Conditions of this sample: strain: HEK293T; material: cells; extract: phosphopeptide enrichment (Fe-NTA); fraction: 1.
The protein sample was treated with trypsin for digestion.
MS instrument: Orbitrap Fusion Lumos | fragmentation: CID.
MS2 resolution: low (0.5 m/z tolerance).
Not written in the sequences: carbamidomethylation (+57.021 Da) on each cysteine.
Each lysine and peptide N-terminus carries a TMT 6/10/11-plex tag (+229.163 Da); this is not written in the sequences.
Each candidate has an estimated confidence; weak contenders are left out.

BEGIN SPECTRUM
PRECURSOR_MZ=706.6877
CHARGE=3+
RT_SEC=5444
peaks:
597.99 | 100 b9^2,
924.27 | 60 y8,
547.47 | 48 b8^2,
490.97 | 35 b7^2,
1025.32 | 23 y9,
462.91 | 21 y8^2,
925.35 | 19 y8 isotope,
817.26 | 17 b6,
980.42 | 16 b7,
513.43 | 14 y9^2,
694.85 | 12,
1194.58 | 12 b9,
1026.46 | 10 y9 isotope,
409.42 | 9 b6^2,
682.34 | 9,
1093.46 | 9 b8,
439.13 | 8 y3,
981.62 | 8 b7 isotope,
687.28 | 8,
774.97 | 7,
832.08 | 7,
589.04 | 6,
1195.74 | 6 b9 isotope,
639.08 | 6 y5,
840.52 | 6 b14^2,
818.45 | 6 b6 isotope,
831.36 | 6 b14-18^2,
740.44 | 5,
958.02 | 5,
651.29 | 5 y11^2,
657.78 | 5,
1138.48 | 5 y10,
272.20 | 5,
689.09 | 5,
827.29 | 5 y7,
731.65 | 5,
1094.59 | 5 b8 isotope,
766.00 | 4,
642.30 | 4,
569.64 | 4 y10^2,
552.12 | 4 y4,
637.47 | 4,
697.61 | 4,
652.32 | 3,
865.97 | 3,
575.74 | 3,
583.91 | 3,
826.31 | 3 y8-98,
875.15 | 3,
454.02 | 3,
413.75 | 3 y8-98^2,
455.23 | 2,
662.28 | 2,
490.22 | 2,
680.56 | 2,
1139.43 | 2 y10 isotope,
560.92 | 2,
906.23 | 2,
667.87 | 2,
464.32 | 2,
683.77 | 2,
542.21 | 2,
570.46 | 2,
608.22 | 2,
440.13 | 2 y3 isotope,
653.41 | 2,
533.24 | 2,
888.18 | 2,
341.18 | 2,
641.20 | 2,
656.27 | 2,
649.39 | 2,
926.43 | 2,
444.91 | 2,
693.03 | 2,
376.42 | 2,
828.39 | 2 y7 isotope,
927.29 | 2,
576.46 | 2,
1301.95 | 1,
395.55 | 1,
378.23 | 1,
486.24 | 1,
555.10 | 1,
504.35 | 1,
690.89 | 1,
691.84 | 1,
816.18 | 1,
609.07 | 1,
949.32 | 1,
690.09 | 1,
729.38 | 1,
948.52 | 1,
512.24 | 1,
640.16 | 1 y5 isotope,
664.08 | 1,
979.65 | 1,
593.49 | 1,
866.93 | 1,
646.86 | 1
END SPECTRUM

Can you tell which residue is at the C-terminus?
Arginine, written R.

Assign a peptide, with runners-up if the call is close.
GPASQFYITPSTSLS[+79.9663]PR (very strong)

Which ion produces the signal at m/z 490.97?
It is b7^2 at m/z 490.97: the first 7 residues (GPASQFY), charge 2+.

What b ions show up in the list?
b6, b7, b8, b9 and b14.

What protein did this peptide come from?
YLP motif-containing protein 1 (YLPM1, P49750), residues 815 to 831.